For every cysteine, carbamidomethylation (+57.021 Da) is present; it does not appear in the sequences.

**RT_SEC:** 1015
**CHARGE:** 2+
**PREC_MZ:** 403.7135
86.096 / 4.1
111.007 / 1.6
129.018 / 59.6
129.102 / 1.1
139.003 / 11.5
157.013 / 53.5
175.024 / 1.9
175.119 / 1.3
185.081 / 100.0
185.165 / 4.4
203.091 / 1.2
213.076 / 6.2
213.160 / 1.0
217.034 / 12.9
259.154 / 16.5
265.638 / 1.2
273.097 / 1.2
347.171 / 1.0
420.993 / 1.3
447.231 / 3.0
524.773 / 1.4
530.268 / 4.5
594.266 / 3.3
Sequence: LVM[+15.9949]ASNR (probable, 90%)
Formula: C32H59N11O11S; Calculated mass: 805.4116 Da; Cleavages seen: 4 of 6; Organism: Entamoeba histolytica; Order not shown by the fragments: A4-N6
Peaks accounted for:
y5-CH4SO: 530.268
a2: 185.165
imm. L/I: 86.096
y5: 594.266
y4: 447.231
y1: 175.119
b2: 213.160
y6++: 347.171

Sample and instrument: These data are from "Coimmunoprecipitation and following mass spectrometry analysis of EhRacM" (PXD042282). Sample organism: Entamoeba histolytica HM-1:IMSS. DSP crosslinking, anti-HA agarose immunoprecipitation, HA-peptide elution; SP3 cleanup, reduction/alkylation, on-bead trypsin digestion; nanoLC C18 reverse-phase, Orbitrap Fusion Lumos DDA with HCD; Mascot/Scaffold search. The sample was digested using trypsin. Run on Orbitrap Fusion Lumos.